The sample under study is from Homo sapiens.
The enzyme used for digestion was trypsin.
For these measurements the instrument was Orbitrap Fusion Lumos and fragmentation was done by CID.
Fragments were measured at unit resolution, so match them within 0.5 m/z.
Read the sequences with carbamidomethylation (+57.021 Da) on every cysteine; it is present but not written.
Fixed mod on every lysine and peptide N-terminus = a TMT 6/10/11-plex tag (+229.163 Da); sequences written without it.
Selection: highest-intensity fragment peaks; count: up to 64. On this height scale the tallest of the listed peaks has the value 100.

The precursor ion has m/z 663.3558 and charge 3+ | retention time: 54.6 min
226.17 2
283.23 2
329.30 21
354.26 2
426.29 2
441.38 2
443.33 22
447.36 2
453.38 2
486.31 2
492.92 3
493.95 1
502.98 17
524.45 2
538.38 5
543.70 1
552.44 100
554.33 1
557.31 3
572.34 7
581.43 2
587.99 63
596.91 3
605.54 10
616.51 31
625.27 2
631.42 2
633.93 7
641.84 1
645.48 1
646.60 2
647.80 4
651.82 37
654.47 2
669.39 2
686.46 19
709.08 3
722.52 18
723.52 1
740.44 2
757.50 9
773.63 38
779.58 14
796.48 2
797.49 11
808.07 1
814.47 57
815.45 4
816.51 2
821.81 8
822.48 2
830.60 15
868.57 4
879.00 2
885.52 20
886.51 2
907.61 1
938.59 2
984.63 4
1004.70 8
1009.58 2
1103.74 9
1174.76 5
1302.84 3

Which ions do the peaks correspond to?
mz,ion
329.30,y3 +PGR
443.33,y4 +N
572.34,y5 +E
686.46,y6 +N
757.50,y7 +A
814.47,y8 +G
885.52,y9 +A
984.63,y10 +V
492.92,y10++
605.54,y12++ +PQ
633.93,y13++ +G
441.38,b3 +PGG
538.38,b4 +P
722.52,b6 +IA
779.58,b7 +G
1004.70,b9 +PQ
502.98,b9++
1103.74,b10 +V
552.44,b10++
1174.76,b11 +A
587.99,b11++
616.51,b12++ +G
1302.84,b13 +A
651.82,b13++
709.08,b14++ +N
773.63,b15++ +E
830.60,b16++ +N
797.49,y8-NH3
868.57,y9-NH3
723.52,b6 isotope
815.45,y8 isotope
886.51,y9 isotope

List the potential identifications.
PGGPIAGPQVAGANENPGR (prob. 99%)

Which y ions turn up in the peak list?
y3, y4, y5, y6, y7, y8, y9, y10, y12 and y13.

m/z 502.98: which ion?
At m/z 502.98 the ion is b9++, which denotes the first 9 residues (PGGPIAGPQ), charge 2+.